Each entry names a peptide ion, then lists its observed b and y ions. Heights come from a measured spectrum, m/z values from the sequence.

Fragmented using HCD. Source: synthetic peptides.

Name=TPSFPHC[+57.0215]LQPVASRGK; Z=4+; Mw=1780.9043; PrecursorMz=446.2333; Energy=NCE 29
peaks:
- 147.113 | 38 y1,
- 199.108 | 71 b2,
- 224.137 | 5 y4++,
- 238.813 | 5 y7+++,
- 259.656 | 32 y5++,
- 286.140 | 14 b3,
- 334.164 | 9 b6++,
- 357.716 | 202 y7++,
- 360.235 | 9 y3,
- 372.538 | 5 y10+++,
- 414.179 | 82 b7++,
- 418.224 | 6 y11+++,
- 433.208 | 21 b4,
- 450.575 | 34 y12+++,
- 470.721 | 152 b8++,
- 478.288 | 6 y9++,
- 499.598 | 11 y13+++,
- 518.305 | 999 y5,
- 528.609 | 28 y14+++,
- 534.750 | 279 b9++,
- 558.303 | 30 y10++,
- 560.959 | 62 y15+++,
- 617.373 | 96 y6,
- 626.833 | 24 y11++,
- 632.811 | 5 b11++,
- 668.329 | 4 b12++,
- 675.359 | 98 y12++,
- 714.426 | 338 y7,
- 792.409 | 24 y14++,
- 827.350 | 6 b7,
- 940.435 | 24 b8,
- 955.568 | 5 y9,
- 1068.493 | 8 b9
END

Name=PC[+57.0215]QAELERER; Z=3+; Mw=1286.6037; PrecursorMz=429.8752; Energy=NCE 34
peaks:
- 175.119 | 168 y1,
- 230.635 | 28 y3++,
- 258.091 | 64 b2,
- 304.162 | 23 y2,
- 351.698 | 77 y5++,
- 386.149 | 19 b3,
- 416.220 | 34 y6++,
- 451.738 | 144 y7++,
- 457.186 | 12 b4,
- 460.263 | 25 y3,
- 515.767 | 300 y8++,
- 595.783 | 999 y9++,
- 831.432 | 14 y6,
- 902.469 | 18 y7
END

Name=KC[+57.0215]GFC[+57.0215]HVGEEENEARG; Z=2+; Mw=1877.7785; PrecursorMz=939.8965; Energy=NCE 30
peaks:
- 289.133 | 82 b2,
- 303.178 | 262 y3,
- 432.220 | 49 y4,
- 493.223 | 75 b4,
- 546.263 | 126 y5,
- 653.253 | 115 b5,
- 675.306 | 158 y6,
- 693.789 | 73 y12++,
- 767.323 | 49 y13++,
- 790.312 | 249 b6,
- 795.834 | 365 y14++,
- 804.348 | 199 y7,
- 875.849 | 999 y15++,
- 889.381 | 511 b7,
- 902.380 | 158 b15++,
- 933.391 | 75 y8,
- 990.412 | 974 y9,
- 1075.445 | 80 b9,
- 1089.481 | 363 y10,
- 1204.487 | 63 b10,
- 1226.540 | 241 y11,
- 1386.570 | 151 y12
END